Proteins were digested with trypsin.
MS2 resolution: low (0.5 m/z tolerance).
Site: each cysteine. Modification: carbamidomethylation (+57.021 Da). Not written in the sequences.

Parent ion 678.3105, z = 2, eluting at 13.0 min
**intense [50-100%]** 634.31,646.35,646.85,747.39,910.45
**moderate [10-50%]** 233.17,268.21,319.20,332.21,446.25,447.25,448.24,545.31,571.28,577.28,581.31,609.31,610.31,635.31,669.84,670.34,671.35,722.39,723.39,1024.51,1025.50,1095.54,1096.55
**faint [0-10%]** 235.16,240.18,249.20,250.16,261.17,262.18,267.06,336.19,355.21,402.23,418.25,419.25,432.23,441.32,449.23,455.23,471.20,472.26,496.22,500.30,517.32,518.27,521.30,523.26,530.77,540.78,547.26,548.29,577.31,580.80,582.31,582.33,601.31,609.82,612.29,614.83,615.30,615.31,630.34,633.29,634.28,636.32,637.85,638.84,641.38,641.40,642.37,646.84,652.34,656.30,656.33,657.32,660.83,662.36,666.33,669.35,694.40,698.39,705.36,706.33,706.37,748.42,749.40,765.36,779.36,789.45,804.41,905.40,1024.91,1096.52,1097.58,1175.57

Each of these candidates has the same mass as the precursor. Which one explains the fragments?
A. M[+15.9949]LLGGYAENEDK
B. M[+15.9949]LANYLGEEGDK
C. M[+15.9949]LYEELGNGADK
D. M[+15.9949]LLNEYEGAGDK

Answer: B

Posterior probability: 99%
Peak assignments: {"634.31": "y6", "747.39": "y7", "910.45": "y8", "1024.51": "y9", "332.21": "b3", "233.17": "a2", "1095.54": "y10", "609.31": "b5", "577.28": "y5", "448.24": "y4", "635.31": "y6+i", "446.25": "b4", "319.20": "y3", "722.39": "b6", "581.31": "a5", "1096.52": "y10+i", "705.36": "b6-NH3", "694.40": "a6", "779.36": "b7", "261.17": "b2", "262.18": "y2", "418.25": "a4", "706.33": "b6-NH3+i", "449.23": "y4+i", "748.42": "y7+i"}